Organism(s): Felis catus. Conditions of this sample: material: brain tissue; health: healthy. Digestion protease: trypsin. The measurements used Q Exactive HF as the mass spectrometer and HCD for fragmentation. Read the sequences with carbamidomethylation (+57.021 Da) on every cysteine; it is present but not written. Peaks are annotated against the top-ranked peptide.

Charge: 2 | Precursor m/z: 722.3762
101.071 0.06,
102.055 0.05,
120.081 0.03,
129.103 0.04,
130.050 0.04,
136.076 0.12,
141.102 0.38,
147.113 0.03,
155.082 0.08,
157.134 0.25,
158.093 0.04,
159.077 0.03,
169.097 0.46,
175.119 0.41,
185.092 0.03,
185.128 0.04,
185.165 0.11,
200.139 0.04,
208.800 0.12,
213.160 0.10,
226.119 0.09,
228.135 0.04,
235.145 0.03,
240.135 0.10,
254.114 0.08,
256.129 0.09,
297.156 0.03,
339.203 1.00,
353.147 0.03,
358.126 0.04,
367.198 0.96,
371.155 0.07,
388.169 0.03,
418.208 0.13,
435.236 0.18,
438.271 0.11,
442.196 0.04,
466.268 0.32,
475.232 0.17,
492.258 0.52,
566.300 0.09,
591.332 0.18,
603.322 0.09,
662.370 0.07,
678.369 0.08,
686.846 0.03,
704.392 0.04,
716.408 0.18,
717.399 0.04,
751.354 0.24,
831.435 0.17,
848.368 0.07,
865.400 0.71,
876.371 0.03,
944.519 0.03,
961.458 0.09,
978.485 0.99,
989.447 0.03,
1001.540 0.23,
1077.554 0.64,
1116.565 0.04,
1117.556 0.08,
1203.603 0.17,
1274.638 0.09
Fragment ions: y1 +R = 175.12, y3 +PY = 435.24, y4 +G = 492.26, y5 +V = 591.33, y6 +C = 751.35, y7 +N = 865.40, y8 +L = 978.49, y9 +V = 1077.55, b3 +[Gln->pyro-Glu]-QAA = 254.11, b4 +I = 367.20, b5 +V = 466.27, y1-17 = 158.09, y3-17 = 418.21, y4-17 = 475.23, y7-17 = 848.37, y8-17 = 961.46, a2 = 155.08, a3 = 226.12, a4 = 339.20, a5 = 438.27, int AI-28 = 157.13, int AI = 185.13, int IV-28 = 185.17, int LN-28 = 200.14, int IV = 213.16, int LN = 228.14, int LNC = 388.17, immonium Q = 101.07, immonium Y = 136.08
Likeliest peptide: [Gln->pyro-Glu]-QAAIVLNCVGPYR, very high, 99%
Modifications: cyclisation to pyroglutamate on the N-terminus | Chemical formula: C64H102N18O18S | Calculated mass: 1442.7340 Da | Intensity explained: 71% | Cleavages seen: 9 of 12 | Protein match: Saccharopine dehydrogenase-like oxidoreductase (SCCPDH, A0ABI7WRZ7) | Taxon: Felis catus